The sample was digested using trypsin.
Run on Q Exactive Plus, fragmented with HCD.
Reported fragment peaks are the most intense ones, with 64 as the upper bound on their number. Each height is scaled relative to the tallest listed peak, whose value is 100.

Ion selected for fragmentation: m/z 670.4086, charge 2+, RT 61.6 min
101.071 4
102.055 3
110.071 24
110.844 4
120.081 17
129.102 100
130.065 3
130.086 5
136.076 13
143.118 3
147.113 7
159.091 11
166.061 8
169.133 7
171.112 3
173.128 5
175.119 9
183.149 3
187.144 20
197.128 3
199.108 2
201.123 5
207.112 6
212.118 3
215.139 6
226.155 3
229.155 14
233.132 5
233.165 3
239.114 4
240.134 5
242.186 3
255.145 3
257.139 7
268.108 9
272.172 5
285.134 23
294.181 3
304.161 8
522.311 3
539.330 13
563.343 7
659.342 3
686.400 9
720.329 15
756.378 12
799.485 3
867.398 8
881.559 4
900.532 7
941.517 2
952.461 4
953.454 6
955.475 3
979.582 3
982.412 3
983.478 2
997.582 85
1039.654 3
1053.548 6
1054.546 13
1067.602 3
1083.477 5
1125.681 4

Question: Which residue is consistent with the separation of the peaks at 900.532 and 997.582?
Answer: The spacing of 97.050 matches proline (P), whose residue mass is 97.053.

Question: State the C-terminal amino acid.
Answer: Arginine, written R.

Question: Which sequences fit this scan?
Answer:
#1 TLKPTLFPAVPR (very high, 99%)

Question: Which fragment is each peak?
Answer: 175.12 = y1, 272.17 = y2, 539.33 = y5, 686.40 = y6, 799.49 = y7, 900.53 = y8, 997.58 = y9, 1125.68 = y10, 563.34 = y10++, 215.14 = b2, 255.15 = y2-NH3, 979.58 = y9-H2O, 197.13 = b2-H2O, 187.14 = a2, 120.08 = imm. F

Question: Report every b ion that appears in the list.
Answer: b2.

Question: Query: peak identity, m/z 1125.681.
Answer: The identity of the m/z 1125.681 peak is y10: the last 10 residues (KPTLFPAVPR), charge 1+.

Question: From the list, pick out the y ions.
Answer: y1, y2, y5, y6, y7, y8, y9 and y10.

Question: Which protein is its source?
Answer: Long-chain-fatty-acid--CoA ligase 5 (ACSL5, Q9ULC5), residues 342 to 353.